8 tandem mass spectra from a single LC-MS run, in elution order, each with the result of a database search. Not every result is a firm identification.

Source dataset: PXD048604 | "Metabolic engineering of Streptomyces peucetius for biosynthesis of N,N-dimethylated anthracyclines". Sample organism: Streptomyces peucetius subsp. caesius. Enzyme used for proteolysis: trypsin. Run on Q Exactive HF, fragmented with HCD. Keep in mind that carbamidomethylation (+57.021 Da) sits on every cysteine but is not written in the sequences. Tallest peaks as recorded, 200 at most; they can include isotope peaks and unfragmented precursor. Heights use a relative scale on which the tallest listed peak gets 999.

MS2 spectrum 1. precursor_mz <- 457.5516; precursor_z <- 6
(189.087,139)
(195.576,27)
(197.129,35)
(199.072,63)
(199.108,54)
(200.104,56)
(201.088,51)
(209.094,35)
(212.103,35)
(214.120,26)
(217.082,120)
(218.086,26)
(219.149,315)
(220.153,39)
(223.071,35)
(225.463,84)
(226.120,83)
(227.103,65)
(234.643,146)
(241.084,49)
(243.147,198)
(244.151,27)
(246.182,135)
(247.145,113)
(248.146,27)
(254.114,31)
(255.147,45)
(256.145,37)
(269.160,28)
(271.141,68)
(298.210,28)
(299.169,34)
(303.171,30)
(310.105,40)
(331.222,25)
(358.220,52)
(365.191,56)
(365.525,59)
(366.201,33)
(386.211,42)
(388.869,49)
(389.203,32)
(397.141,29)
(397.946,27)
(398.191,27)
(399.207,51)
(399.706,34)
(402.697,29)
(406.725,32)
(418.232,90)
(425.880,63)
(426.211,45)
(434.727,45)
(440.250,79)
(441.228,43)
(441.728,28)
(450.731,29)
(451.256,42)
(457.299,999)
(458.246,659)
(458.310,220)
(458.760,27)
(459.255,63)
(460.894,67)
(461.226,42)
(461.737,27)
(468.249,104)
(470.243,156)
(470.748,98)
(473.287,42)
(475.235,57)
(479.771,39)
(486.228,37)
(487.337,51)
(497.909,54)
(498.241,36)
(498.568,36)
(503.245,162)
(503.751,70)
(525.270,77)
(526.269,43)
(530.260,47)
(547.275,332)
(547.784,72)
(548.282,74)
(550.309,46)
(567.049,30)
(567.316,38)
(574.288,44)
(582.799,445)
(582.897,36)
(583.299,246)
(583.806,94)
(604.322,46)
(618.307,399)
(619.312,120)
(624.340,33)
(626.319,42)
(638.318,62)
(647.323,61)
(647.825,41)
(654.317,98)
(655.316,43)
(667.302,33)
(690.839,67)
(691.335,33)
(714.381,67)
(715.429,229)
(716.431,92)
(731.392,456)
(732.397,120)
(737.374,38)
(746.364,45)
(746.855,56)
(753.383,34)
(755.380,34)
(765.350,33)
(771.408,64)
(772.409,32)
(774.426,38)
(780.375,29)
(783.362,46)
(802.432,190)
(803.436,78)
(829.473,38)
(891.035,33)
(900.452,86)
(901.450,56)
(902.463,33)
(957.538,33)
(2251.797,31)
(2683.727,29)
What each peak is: -
Best match: unknown

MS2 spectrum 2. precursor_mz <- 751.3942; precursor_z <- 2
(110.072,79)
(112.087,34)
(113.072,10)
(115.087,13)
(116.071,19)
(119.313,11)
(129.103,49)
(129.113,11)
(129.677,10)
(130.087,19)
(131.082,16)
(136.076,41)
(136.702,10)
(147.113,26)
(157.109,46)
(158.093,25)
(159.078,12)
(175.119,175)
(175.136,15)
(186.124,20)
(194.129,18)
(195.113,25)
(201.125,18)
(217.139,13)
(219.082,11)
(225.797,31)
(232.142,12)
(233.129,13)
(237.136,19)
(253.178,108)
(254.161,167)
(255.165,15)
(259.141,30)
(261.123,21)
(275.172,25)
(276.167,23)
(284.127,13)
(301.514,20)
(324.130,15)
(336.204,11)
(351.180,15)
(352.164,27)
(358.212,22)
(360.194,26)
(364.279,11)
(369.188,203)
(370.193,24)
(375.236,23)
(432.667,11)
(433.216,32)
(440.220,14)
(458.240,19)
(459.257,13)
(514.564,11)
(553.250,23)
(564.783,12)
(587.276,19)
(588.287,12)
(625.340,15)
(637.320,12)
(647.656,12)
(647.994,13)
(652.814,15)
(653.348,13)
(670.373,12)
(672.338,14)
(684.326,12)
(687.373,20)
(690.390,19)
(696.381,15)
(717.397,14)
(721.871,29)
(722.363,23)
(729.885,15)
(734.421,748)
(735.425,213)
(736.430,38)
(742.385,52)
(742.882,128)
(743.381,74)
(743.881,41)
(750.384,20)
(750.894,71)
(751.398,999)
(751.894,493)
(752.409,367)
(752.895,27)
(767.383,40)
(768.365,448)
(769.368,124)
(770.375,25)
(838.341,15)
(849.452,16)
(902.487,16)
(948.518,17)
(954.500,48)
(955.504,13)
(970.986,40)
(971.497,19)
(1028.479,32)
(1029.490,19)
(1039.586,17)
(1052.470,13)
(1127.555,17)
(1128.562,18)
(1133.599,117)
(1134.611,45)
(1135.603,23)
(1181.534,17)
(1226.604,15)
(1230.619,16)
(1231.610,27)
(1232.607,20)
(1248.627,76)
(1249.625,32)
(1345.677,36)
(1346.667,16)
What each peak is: -
Best match: none found

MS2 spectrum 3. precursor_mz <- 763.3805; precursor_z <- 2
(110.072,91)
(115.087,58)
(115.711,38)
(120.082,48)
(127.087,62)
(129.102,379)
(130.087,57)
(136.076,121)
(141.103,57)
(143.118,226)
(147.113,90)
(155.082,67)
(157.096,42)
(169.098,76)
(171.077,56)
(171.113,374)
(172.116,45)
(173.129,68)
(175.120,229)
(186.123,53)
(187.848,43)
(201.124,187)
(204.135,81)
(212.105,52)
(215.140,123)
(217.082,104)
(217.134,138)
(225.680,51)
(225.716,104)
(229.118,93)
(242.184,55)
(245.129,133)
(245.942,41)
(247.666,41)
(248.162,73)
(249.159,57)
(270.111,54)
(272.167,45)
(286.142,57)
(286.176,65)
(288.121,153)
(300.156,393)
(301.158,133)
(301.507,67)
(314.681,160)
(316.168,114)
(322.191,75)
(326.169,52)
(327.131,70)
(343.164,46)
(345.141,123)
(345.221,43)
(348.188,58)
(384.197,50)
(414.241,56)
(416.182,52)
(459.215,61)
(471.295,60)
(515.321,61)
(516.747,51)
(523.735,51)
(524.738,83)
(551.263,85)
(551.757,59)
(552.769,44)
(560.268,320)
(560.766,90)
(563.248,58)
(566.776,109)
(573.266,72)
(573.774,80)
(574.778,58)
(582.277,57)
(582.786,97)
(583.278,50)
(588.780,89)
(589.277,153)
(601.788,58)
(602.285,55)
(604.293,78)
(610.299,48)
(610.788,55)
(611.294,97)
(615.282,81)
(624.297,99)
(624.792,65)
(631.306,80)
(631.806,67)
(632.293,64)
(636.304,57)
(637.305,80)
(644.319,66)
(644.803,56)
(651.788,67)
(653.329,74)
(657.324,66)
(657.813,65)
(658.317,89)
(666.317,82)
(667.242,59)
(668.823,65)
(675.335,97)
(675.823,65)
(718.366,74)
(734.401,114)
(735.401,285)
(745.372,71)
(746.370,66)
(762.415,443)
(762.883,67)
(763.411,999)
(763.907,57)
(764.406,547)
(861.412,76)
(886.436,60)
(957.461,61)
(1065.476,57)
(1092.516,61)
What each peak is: -
Best match: unknown

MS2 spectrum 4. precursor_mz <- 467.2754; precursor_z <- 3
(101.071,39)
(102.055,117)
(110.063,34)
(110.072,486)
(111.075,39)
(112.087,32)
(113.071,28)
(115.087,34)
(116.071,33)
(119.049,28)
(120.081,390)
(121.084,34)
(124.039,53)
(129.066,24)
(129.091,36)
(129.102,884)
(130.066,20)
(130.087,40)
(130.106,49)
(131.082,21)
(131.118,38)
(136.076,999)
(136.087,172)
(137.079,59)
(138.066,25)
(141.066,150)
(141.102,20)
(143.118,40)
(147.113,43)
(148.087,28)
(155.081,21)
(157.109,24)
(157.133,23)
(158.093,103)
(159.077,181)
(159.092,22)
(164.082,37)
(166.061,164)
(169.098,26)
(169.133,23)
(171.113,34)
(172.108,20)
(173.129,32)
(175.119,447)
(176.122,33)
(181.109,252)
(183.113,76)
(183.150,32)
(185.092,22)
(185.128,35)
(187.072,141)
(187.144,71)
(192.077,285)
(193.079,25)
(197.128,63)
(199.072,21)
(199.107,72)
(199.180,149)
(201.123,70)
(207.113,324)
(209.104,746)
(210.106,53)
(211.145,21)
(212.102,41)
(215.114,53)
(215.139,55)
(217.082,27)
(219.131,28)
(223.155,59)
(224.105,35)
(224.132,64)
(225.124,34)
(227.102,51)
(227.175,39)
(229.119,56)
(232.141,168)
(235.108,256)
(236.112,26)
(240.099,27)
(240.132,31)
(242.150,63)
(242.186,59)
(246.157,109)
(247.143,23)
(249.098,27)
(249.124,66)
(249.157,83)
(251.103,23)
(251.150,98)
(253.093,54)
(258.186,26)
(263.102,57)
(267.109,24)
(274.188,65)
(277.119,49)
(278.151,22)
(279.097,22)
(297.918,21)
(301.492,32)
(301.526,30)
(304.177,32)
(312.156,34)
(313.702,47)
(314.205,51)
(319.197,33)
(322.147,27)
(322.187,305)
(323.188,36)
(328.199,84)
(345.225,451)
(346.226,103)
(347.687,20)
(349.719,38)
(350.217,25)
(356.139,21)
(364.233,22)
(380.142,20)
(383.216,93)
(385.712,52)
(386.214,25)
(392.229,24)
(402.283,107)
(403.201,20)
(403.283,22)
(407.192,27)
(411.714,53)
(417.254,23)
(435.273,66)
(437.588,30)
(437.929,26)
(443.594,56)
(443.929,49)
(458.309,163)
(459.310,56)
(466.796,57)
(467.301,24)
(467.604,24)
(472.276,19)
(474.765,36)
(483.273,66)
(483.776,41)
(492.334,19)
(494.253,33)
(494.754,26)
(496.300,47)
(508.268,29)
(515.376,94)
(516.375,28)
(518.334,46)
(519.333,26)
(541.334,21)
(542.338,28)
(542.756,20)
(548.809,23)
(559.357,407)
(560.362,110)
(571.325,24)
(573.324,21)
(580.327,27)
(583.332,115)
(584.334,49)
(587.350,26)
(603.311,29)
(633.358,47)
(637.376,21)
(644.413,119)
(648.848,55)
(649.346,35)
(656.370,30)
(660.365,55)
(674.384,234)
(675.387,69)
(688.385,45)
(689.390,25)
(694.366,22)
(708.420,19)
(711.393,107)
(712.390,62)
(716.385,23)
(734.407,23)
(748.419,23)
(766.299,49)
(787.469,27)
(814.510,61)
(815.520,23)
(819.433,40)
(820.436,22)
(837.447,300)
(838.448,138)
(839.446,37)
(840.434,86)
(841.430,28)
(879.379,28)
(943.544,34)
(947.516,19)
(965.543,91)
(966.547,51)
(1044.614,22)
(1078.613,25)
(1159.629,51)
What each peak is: -
Best match: none found

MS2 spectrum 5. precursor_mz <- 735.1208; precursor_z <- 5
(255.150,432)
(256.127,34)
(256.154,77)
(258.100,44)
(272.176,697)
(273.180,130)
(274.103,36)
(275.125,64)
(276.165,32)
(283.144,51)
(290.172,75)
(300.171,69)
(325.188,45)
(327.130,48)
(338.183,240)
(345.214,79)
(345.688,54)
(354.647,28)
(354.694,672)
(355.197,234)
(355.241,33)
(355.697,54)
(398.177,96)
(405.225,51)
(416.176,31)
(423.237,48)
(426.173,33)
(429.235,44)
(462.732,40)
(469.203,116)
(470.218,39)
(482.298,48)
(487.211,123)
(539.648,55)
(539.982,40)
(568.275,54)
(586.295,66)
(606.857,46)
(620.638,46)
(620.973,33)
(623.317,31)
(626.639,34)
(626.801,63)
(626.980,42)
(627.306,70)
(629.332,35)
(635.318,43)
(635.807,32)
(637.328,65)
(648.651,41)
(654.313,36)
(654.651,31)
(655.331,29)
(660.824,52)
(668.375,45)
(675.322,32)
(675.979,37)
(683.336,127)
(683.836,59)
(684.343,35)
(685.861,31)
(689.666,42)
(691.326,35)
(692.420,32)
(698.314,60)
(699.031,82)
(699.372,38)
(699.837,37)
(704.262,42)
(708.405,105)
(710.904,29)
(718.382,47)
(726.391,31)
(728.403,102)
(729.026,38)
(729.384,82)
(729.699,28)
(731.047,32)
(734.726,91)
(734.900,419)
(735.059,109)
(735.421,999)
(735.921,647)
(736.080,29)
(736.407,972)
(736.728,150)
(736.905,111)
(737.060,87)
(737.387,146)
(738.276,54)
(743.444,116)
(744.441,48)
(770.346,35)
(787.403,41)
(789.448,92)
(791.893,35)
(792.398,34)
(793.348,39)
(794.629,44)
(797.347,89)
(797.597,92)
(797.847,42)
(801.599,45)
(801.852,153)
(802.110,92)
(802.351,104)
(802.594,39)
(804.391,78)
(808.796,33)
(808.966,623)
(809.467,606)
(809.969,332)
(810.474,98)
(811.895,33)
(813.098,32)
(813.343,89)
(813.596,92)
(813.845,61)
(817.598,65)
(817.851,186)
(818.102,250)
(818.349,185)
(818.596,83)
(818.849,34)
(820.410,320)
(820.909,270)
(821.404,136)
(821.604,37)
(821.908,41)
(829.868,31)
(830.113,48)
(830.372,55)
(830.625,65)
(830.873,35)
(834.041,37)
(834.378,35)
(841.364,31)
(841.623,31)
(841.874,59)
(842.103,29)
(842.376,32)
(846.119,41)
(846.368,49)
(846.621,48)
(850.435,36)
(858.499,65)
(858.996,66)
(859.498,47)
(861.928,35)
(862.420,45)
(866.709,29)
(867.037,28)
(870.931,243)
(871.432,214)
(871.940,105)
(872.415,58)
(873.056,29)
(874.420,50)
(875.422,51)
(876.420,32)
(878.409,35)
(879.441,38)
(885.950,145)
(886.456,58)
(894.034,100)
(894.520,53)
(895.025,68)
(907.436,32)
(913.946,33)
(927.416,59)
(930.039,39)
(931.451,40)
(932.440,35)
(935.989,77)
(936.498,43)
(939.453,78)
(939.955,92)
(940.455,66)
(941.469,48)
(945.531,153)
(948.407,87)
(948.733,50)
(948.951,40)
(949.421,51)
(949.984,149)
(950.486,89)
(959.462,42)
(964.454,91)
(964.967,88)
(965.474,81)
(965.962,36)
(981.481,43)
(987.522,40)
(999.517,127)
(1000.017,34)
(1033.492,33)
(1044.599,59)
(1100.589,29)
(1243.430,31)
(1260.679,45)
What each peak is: -
Best match: unknown

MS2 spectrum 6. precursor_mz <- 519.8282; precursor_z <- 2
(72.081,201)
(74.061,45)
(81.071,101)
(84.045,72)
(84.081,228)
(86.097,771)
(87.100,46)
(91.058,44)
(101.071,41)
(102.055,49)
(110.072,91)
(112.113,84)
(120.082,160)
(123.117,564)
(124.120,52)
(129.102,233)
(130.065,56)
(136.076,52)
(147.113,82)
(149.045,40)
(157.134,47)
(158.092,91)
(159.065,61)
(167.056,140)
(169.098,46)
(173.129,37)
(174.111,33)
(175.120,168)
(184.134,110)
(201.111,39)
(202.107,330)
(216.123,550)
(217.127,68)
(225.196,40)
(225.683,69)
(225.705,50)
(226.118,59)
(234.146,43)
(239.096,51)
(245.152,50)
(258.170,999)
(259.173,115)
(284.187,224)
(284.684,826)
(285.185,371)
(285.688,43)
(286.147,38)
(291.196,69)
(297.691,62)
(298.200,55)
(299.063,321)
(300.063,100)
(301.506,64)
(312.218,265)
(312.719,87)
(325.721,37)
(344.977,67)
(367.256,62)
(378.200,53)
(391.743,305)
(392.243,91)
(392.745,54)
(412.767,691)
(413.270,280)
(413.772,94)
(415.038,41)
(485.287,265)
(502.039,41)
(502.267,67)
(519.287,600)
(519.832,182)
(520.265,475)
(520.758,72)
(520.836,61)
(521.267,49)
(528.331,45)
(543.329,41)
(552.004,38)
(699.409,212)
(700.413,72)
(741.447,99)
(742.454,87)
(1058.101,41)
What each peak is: -
Best match: unidentified

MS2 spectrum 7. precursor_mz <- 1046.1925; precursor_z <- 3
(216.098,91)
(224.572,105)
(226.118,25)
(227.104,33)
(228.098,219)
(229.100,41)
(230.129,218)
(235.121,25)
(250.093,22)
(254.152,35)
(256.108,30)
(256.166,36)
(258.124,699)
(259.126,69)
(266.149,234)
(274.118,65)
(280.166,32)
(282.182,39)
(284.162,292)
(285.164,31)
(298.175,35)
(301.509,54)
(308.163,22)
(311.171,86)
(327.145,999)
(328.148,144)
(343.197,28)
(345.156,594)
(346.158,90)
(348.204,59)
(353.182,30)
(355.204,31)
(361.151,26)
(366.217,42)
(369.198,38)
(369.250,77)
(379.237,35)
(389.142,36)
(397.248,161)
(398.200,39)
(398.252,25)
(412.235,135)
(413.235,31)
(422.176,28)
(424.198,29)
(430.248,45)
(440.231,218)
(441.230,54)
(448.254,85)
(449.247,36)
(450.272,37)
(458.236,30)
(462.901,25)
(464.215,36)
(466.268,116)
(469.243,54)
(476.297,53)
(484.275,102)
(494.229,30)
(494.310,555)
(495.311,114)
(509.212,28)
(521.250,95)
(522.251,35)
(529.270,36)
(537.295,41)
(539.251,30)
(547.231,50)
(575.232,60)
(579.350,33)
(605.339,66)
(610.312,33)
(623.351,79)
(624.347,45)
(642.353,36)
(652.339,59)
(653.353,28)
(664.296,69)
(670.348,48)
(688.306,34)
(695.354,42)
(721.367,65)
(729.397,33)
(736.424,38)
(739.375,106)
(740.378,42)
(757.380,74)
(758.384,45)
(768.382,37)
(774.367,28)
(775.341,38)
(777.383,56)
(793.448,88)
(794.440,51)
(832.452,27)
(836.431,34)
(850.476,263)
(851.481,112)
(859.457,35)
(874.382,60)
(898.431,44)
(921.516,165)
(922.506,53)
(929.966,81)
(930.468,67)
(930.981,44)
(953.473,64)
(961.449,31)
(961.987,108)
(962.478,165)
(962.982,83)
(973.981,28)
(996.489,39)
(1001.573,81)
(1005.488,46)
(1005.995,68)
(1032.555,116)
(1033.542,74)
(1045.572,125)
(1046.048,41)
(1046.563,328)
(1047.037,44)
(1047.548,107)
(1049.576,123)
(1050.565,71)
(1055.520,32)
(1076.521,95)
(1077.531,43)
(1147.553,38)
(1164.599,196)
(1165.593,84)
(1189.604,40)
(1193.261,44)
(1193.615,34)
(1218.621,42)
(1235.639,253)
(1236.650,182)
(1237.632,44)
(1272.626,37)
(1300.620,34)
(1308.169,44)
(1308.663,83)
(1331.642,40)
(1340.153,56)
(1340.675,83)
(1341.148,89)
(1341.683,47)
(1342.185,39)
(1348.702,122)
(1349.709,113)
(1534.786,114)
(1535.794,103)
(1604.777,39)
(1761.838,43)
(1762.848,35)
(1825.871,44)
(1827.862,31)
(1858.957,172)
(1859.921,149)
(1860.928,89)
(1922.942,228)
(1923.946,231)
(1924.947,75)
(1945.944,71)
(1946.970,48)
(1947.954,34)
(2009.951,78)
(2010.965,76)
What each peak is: -
Best match: no peptide assigned

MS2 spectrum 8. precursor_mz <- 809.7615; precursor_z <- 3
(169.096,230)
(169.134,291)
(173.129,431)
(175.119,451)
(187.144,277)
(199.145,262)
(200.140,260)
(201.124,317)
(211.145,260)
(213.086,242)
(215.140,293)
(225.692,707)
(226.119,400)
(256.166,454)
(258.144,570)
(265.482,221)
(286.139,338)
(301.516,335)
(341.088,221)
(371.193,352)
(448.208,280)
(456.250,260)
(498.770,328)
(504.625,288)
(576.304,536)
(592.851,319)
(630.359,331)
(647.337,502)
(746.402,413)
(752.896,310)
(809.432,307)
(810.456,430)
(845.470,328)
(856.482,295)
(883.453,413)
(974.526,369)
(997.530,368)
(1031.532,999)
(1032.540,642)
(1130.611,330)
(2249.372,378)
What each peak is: -
Best match: no confident match